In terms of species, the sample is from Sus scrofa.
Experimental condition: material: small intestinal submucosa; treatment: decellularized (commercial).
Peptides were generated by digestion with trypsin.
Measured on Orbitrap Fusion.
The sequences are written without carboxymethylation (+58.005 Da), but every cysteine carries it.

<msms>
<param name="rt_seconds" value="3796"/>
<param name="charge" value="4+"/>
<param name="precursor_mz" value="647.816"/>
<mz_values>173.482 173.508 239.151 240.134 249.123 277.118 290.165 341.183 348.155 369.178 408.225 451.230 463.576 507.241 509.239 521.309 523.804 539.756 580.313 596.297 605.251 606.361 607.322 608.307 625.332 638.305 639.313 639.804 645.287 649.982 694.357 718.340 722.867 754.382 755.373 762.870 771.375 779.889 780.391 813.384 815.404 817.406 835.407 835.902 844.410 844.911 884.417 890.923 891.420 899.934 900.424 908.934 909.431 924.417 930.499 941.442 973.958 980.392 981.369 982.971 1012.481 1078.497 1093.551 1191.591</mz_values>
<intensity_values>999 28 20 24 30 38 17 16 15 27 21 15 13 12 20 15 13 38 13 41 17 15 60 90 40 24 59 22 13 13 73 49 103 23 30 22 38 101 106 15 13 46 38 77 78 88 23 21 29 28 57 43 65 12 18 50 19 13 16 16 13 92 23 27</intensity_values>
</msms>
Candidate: QKPDGVFEENGPVIHQEM[Dioxidation]IGGFK, 0.85
Modifications: dioxidation on M18
Molecular formula: C114H174N30O37S
Explained intensity: 52%
Neutral mass: 2587.235 Da
Fragment assignments: 239.151 (b(2)-H2O), 240.134 (b(2)-NH3), 249.123 (FE-CO internal), 277.118 (FE internal), 341.183 (KPD internal), 369.178 (PDGV internal), 408.225 (y(4)), 451.230 (b(8)^2), 509.239 (b(5)-NH3), 521.309 (y(5)), 539.756 (y(9)^2), 596.297 (y(10)^2), 607.322 (b(6)-H2O), 608.307 (b(6)-NH3), 625.332 (b(6)), 645.287 (PDGVFE internal), 694.357 (y(12)^2), 722.867 (y(13)^2), 755.373 (b(7)-NH3), 771.375 (y(14)-NH3^2), 779.889 (y(14)^2), 780.391 (y(14)^2+i), 813.384 (y(7)), 815.404 (b(15)-H2O^2), 835.407 (y(15)-H2O^2), 835.902 (y(15)-NH3^2), 844.410 (y(15)^2), 844.911 (y(15)^2+i), 884.417 (b(8)-NH3), 899.934 (y(16)-H2O^2), 900.424 (y(16)-NH3^2), 908.934 (y(16)^2), 909.431 (y(16)^2+i), 924.417 (y(8)-NH3), 941.442 (y(8)), 973.958 (y(17)-NH3^2), 1012.481 (b(9)-H2O), 1078.497 (y(9)), 1191.591 (y(10))